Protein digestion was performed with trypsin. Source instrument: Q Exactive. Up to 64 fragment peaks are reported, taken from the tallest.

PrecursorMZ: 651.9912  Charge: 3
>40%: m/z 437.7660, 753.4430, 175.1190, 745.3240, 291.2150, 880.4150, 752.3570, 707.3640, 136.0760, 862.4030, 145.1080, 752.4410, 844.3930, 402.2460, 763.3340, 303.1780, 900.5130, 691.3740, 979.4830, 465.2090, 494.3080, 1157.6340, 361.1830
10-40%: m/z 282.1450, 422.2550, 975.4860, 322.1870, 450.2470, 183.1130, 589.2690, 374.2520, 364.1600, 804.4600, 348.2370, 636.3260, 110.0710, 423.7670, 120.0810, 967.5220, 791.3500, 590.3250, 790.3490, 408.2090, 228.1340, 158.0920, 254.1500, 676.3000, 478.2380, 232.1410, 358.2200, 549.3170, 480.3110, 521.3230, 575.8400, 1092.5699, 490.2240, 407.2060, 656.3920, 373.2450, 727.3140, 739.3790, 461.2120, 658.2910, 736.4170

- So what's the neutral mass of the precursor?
  From (m/z − 1.00728) × 3 we get 1952.952 Da.

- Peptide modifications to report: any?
  Yes. What should be reported: an iTRAQ 4-plex tag on the N-terminus.

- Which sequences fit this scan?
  {"(itraq4)-SDNQSSVLVQVYEGER": 0.99}

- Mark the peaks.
  136.0760 (immonium Y), 145.1080 (cleaved tag), 158.0920 (y1-NH3), 175.1190 (y1), 232.1410 (b1), 361.1830 (y3), 461.2120 (b3), 490.2240 (y4), 589.2690 (b4), 658.2910 (b5-H2O), 676.3000 (b5), 745.3240 (b6-H2O), 752.3570 (y6), 763.3340 (b6), 844.3930 (b7-H2O), 862.4030 (b7), 880.4150 (y7), 975.4860 (b8), 979.4830 (y8), 1092.5699 (y9)